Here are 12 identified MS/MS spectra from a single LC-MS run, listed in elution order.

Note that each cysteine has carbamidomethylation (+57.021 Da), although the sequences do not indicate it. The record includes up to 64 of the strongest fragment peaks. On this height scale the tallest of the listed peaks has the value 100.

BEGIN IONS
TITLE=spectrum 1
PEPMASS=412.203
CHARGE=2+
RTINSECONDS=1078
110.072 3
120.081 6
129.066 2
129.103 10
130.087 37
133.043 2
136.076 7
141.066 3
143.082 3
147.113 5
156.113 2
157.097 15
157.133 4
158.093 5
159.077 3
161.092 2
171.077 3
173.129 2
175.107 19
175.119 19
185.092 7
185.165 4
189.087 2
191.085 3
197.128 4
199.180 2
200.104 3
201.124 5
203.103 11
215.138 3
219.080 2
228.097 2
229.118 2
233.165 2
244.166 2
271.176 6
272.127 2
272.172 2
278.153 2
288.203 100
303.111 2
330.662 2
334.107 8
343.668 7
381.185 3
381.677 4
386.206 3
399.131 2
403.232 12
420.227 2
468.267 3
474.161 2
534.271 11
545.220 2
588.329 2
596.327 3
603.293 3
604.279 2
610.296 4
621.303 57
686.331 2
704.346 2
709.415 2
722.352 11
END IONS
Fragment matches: [(175.119, "y1+ +R"), (288.203, "y2+ +I"), (403.232, "y3+ +D"), (534.271, "y4+ +M"), (621.303, "y5+ +S"), (722.352, "y6+ +T"), (203.103, "b2+ +TT"), (158.093, "y1-NH3+"), (271.176, "y2-NH3+"), (386.206, "y3-NH3+"), (603.293, "y5-H2O+"), (604.279, "y5-NH3+"), (704.346, "y6-H2O+"), (185.092, "b2-H2O+"), (272.127, "b3-H2O+"), (175.107, "a2+"), (161.092, "int(TS-CO)"), (171.077, "int(TS-H2O)"), (189.087, "int(TS)"), (191.085, "int(SM-CO)"), (201.124, "int(DI-CO)"), (219.080, "int(SM)"), (229.118, "int(DI)"), (334.107, "int(SMD)")]
Proposed peptide: TTSMDIR (secure)
Modifications: none
Molecular formula: C32H58N10O13S
Explained intensity: 64%
Bond coverage: 6 of 6
Observed mass: 822.391 Da

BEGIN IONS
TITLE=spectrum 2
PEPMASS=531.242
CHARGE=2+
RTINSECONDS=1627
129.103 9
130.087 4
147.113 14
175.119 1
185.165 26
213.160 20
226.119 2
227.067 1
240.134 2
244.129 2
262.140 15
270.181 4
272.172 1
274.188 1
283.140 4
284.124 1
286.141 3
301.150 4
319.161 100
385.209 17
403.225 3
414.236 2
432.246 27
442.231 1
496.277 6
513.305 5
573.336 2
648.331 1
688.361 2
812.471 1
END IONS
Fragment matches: [(175.119, "y1+ +R"), (274.188, "y2+ +V"), (403.225, "y3+ +E"), (573.336, "y5+ +GI"), (688.361, "y6+ +D"), (227.067, "b2-H2O+")]
Proposed peptide: EDEDGIEVR (probable)
Modifications: none
Molecular formula: C42H68N12O20
Explained intensity: 4%
Bond coverage: 5 of 8
Observed mass: 1060.469 Da

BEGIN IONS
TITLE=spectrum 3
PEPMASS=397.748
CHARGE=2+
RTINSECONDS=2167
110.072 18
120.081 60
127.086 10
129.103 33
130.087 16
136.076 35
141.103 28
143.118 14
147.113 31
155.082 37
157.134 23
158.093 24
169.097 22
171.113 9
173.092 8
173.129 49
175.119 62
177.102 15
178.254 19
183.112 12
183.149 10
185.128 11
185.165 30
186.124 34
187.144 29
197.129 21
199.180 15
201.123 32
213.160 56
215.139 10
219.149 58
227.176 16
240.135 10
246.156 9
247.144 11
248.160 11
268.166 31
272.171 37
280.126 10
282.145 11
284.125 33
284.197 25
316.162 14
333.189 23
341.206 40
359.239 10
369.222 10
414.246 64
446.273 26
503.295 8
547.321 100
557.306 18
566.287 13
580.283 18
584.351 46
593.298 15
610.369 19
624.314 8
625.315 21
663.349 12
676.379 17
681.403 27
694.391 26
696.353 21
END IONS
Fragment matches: [(175.119, "y1+ +R"), (246.156, "y2+ +A"), (414.246, "y4+ +PA"), (584.351, "y6+ +GL"), (681.403, "y7+ +P"), (341.206, "y7++"), (268.166, "b3+ +IPG"), (158.093, "y1-NH3+"), (183.149, "a2+")]
Proposed peptide: IPGLPAAR (secure)
Modifications: none
Molecular formula: C36H63N11O9
Explained intensity: 20%
Bond coverage: 6 of 7
Observed mass: 793.481 Da

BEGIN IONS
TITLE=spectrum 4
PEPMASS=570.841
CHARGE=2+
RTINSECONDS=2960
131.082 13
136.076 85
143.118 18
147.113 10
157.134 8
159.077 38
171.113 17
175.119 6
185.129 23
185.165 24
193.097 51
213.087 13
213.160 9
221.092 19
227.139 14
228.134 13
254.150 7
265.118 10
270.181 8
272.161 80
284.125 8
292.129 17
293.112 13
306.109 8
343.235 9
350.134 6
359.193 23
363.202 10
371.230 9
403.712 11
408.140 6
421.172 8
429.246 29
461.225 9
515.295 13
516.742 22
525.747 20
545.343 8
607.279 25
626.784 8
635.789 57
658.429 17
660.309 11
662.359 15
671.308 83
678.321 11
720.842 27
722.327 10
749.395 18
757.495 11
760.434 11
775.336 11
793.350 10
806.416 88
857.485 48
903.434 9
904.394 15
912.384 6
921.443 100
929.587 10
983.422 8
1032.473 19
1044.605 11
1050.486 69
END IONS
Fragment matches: [(175.119, "y1+ +R"), (760.434, "y7+"), (857.485, "y8+ +P"), (429.246, "y8++"), (185.129, "b2+ +IA"), (157.134, "a2+")]
Proposed peptide: IAVPGSLQVTR (probable)
Modifications: none
Molecular formula: C50H89N15O15
Explained intensity: 9%
Bond coverage: 4 of 10
Observed mass: 1139.667 Da
Probable second peptide in the scan: TGLVAGYEDGSFRPDK, 3+, precursor 571.28. Ions: y1+ 147.113, b2+ 159.077, b3+ 272.161, y3+ 359.193, b4+ 371.230, y4+ 515.295, y5+ 662.359, y6+ 749.395, y7+ 806.416, y8+ 921.443, y9+ 1050.486

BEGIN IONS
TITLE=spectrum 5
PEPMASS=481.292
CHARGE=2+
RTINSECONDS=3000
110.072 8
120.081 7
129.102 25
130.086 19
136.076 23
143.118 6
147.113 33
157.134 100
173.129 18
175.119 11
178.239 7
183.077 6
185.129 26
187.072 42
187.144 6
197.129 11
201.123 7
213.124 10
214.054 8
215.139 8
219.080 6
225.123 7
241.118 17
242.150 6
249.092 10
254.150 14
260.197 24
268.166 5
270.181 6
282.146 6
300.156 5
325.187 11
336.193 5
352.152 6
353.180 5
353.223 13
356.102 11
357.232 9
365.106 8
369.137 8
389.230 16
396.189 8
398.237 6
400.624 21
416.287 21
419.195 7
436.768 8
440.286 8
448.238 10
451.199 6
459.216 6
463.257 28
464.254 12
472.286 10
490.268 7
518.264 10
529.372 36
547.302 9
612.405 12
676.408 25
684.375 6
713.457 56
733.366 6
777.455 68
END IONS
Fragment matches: [(147.113, "y1+ +K"), (260.197, "y2+ +L"), (416.287, "y4+ +GV"), (529.372, "y5+ +L"), (676.408, "y6+ +M[Oxidation]"), (777.455, "y7+ +T"), (389.230, "y7++"), (185.129, "b2+ +AL"), (129.102, "y1-H2O+"), (130.086, "y1-NH3+"), (612.405, "y6-CH4SO+"), (713.457, "y7-CH4SO+"), (357.232, "y7-CH4SO++"), (436.768, "y8-H2O++"), (268.166, "b3-H2O+"), (684.375, "b7-H2O+"), (157.134, "a2+"), (472.286, "parent-H2O++"), (187.144, "int(LT-CO)"), (197.129, "int(LT-H2O)"), (215.139, "int(LT)"), (249.092, "int(TM[Oxidation])"), (270.181, "int(LGV)"), (419.195, "int(TM[Oxidation]LG)")]
Proposed peptide: ALTM[Oxidation]LGVLK (secure)
Modifications: oxidation on M4
Molecular formula: C43H80N10O12S
Explained intensity: 57%
Bond coverage: 6 of 8
Observed mass: 960.569 Da

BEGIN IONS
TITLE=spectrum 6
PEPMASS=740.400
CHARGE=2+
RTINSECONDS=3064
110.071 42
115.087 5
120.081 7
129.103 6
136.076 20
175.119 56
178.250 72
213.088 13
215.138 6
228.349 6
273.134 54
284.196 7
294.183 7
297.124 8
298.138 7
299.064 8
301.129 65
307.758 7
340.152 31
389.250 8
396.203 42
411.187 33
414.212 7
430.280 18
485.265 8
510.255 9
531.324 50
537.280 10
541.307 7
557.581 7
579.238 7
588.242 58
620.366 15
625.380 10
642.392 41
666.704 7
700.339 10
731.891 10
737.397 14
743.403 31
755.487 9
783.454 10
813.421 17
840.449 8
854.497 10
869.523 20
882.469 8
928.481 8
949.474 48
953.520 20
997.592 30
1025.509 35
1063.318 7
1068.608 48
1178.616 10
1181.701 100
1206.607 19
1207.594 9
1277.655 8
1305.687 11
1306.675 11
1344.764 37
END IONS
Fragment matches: [(175.119, "y1+ +R"), (531.324, "y5+"), (743.403, "y7+ +PD"), (620.366, "y12++"), (340.152, "b3+ +[Gln->pyro-Glu]-QEV"), (411.187, "b4+ +A"), (510.255, "b5+ +V"), (737.397, "b7+ +AR"), (949.474, "b9+ +PD"), (1206.607, "b12+ +GSL"), (1305.687, "b13+ +V"), (882.469, "y8-NH3+"), (953.520, "y9-NH3+"), (213.088, "a2+"), (1178.616, "a12+"), (731.891, "parent-NH3++")]
Proposed peptide: [Gln->pyro-Glu]-QEVAVARPDGSLVR (secure)
Modifications: cyclisation to pyroglutamate on the N-terminus
Molecular formula: C63H106N20O21
Explained intensity: 29%
Bond coverage: 8 of 13
Observed mass: 1478.785 Da

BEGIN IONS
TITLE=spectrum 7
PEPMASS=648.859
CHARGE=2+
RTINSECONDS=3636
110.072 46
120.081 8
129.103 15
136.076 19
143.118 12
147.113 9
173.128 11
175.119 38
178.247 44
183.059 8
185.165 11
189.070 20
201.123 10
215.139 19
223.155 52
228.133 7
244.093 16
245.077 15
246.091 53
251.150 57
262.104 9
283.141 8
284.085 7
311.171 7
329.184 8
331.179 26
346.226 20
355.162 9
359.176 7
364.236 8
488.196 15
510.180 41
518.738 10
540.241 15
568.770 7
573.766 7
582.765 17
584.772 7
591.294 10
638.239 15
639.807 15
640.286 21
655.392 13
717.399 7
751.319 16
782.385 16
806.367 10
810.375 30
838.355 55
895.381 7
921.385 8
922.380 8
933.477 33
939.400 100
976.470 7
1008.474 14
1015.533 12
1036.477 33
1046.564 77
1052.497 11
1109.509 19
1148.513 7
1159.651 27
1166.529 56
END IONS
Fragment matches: [(175.119, "y1+ +R"), (591.294, "y4+ +EWT"), (933.477, "y7+ +TLQ"), (1046.564, "y8+ +I"), (1159.651, "y9+ +L"), (251.150, "b2+ +HL"), (364.236, "b3+ +I"), (346.226, "b3-H2O+"), (223.155, "a2+"), (110.072, "H immonium")]
Proposed peptide: HLITLQEWTR (secure)
Modifications: none
Molecular formula: C59H93N17O16
Explained intensity: 28%
Bond coverage: 5 of 9
Observed mass: 1295.703 Da

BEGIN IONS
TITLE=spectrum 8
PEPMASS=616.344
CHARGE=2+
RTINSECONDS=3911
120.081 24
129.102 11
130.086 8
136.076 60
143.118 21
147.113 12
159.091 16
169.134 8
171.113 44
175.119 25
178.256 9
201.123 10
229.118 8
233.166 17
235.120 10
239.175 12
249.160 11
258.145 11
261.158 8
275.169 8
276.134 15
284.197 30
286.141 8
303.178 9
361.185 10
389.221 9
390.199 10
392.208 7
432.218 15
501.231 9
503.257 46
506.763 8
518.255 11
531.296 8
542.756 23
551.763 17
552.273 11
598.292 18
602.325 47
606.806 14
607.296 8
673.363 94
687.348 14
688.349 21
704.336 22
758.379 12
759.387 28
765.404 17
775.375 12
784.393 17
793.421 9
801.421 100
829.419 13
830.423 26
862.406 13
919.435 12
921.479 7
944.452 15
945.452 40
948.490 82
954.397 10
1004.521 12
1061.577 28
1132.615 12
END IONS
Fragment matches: [(175.119, "y1+ +R"), (361.185, "y3+ +GE"), (432.218, "y4+ +A"), (503.257, "y5+ +A"), (602.325, "y6+ +V"), (673.363, "y7+ +A"), (801.421, "y8+ +Q"), (948.490, "y9+ +F"), (1061.577, "y10+ +L"), (531.296, "y10++"), (1132.615, "y11+ +A"), (171.113, "b2+ +VA"), (284.197, "b3+ +L"), (784.393, "y8-NH3+"), (392.208, "y8-H2O++"), (143.118, "a2+"), (233.166, "int(LF-CO)"), (261.158, "int(LF)"), (276.134, "int(FQ)"), (389.221, "int(LFQ)"), (120.081, "F immonium")]
Proposed peptide: VALFQAVAAGER (secure)
Modifications: none
Molecular formula: C55H90N16O16
Explained intensity: 51%
Bond coverage: 10 of 11
Observed mass: 1230.673 Da

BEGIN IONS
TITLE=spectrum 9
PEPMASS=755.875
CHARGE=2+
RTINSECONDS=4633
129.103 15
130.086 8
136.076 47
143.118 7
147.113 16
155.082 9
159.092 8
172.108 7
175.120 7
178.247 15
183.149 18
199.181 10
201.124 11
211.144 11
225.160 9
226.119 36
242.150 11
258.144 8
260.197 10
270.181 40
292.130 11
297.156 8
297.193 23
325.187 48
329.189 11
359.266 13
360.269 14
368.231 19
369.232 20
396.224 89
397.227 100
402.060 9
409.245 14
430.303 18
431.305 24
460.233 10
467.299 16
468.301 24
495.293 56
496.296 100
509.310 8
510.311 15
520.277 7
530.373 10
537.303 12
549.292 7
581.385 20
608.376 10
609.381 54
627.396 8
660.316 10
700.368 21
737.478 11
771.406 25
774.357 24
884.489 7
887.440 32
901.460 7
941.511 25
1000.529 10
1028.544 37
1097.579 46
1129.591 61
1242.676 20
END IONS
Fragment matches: [(175.120, "y1+ +R"), (329.189, "y3+ +PG"), (460.233, "y4+ +M"), (660.316, "y6+ +AE"), (774.357, "y7+ +N"), (887.440, "y8+ +L"), (1000.529, "y9+ +I"), (1097.579, "y10+ +P"), (549.292, "y10++"), (136.076, "Y immonium")]
Proposed peptide: YSYPILNAEMPGR (probable)
Modifications: none
Molecular formula: C68H103N17O20S
Explained intensity: 15%
Bond coverage: 8 of 12
Observed mass: 1509.735 Da
Probable second peptide in the scan: VGIITSGIAYQYVK, 2+, precursor 756.43. Ions: y1+ 147.113, b3+ 270.181, y3+ 409.245, y4+ 537.303, y5+ 700.368, y6+ 771.406, y7+ 884.489, y8+ 941.511, y9+ 1028.544, y10+ 1129.591, y11+ 1242.676

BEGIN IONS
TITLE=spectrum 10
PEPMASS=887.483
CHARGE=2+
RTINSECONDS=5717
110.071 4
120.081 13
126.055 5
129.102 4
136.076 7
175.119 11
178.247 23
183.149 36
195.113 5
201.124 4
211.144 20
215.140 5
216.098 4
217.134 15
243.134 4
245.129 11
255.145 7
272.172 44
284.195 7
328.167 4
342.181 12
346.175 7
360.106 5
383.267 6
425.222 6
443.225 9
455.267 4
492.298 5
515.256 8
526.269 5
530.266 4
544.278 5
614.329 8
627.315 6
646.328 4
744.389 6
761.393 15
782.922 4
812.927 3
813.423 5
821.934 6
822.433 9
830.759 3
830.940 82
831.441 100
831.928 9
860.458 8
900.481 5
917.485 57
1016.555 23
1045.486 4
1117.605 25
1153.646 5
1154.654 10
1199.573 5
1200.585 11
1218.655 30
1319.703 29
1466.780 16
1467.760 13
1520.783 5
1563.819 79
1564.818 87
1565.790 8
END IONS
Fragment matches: [(175.119, "y1+ +R"), (272.172, "y2+ +P"), (515.256, "y4+ +NE"), (614.329, "y5+ +V"), (761.393, "y6+ +F"), (860.458, "y7+ +V"), (917.485, "y8+ +G"), (1016.555, "y9+ +V"), (1117.605, "y10+ +T"), (1218.655, "y11+ +T"), (1319.703, "y12+ +T"), (1466.780, "y13+ +F"), (1563.819, "y14+ +P"), (830.940, "y15++ +P"), (211.144, "b2+ +LP"), (455.267, "b4+ +PF"), (255.145, "y2-NH3+"), (821.934, "y15-H2O++"), (822.433, "y15-NH3++"), (183.149, "a2+"), (195.113, "int(PP)"), (201.124, "int(TV)"), (217.134, "int(PF-CO)"), (245.129, "int(PF)"), (328.167, "int(PFT-H2O)"), (342.181, "int(PPF)"), (346.175, "int(PFT)"), (544.278, "int(PPFTT)"), (120.081, "F immonium"), (831.441, "y15++ iso1"), (1564.818, "y14+ iso1")]
Proposed peptide: LPPFTTTVGVFVNEPR (secure)
Modifications: none
Molecular formula: C83H128N20O23
Explained intensity: 79%
Bond coverage: 14 of 15
Observed mass: 1772.951 Da

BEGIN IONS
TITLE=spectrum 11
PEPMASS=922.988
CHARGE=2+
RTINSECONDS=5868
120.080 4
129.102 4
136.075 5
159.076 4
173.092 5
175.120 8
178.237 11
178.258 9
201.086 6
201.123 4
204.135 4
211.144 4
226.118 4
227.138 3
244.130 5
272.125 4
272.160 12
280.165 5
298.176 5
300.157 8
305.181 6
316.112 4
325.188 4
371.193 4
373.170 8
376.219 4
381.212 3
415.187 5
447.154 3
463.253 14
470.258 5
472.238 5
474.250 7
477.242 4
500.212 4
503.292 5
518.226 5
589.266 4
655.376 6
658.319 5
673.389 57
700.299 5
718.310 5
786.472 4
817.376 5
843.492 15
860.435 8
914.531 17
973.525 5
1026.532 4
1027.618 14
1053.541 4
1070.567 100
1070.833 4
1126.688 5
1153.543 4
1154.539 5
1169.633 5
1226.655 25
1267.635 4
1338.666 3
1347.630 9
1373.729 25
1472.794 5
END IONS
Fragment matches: [(175.120, "y1+ +R"), (474.250, "y4+ +PAM"), (860.435, "y8+"), (973.525, "y9+ +L"), (1070.567, "y10+ +P"), (1169.633, "y11+ +V"), (1226.655, "y12+ +G"), (1373.729, "y13+ +F"), (1472.794, "y14+ +V"), (173.092, "b2+ +TA"), (244.130, "b3+ +A"), (373.170, "b4+ +E"), (472.238, "b5+ +V"), (1053.541, "y10-NH3+"), (226.118, "b3-H2O+"), (658.319, "b7-H2O+"), (201.086, "int(AE)"), (201.123, "int(VT)"), (211.144, "int(PL)"), (272.125, "int(AAE)"), (280.165, "int(VTP-H2O)"), (298.176, "int(VTP)"), (300.157, "int(AEV)"), (371.193, "int(AAEV)"), (120.080, "F immonium")]
Proposed peptide: TAAEVFGVPLGEVTPAMR (secure)
Modifications: none
Molecular formula: C82H133N21O25S
Explained intensity: 48%
Bond coverage: 11 of 17
Observed mass: 1843.961 Da
Probable second peptide in the scan: TGLMDAEVIAGIPISATGK, 2+, precursor 922.49. Ions: b2+ 159.076, y2+ 204.135, b3+ 272.160, y3+ 305.181, y4+ 376.219, y5+ 463.253, b5+ 518.226, b6+ 589.266, y7+ 673.389, b7+ 718.310, y8+ 786.472, b8+ 817.376, y9+ 843.492, y10+ 914.531, y11+ 1027.618, y12+ 1126.688

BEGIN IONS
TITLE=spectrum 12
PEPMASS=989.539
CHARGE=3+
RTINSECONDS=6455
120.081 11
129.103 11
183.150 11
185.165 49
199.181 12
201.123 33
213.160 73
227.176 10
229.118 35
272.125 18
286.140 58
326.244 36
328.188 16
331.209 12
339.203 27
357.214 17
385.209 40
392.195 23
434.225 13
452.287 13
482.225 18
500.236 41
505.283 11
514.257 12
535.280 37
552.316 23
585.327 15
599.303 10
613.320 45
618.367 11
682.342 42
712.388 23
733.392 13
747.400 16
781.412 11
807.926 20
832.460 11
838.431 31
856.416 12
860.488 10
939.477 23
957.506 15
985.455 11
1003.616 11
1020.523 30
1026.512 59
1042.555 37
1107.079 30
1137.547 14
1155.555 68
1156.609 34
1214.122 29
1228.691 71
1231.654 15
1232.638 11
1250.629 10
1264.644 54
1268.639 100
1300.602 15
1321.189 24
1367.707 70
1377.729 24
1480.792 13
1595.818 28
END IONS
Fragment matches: [(331.209, "y3+ +VGR"), (747.400, "y7+"), (860.488, "y8+ +I"), (1228.691, "y12+"), (807.926, "y15++ +RDD"), (957.506, "y18++ +LAD"), (1042.555, "y20++ +GI"), (1107.079, "y21++ +E"), (1156.609, "y22++ +V"), (1214.122, "y23++ +D"), (1264.644, "y24++ +T"), (1321.189, "y25++ +L"), (1377.729, "y26++ +L"), (213.160, "b2+ +LV"), (326.244, "b3+ +L"), (185.165, "a2+")]
Proposed peptide: LVLLTDVEGILADRDDPASLISSLEVGR (probable)
Modifications: none
Molecular formula: C129H220N34O45
Explained intensity: 31%
Bond coverage: 13 of 27
Observed mass: 2965.595 Da
Probable second peptide in the scan: DLGVDIVIESTGVFTDATK, 2+, precursor 990.51. Ions: b2+ 229.118, b3+ 286.140, b4+ 385.209, y4+ 434.225, b5+ 500.236, b6+ 613.320, y6+ 682.342, b7+ 712.388, y7+ 781.412, y8+ 838.431, y9+ 939.477, y10+ 1026.512, y11+ 1155.555, y12+ 1268.639, y13+ 1367.707, y14+ 1480.792, y15+ 1595.818

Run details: Species of origin: Moorella thermoacetica ATCC 39073. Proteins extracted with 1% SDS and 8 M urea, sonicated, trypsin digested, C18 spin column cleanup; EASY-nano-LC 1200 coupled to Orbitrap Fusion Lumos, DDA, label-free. Sample details: strain: ATCC 39073. The digestion used trypsin. For these measurements the instrument was Orbitrap Fusion Lumos and fragmentation was done by HCD.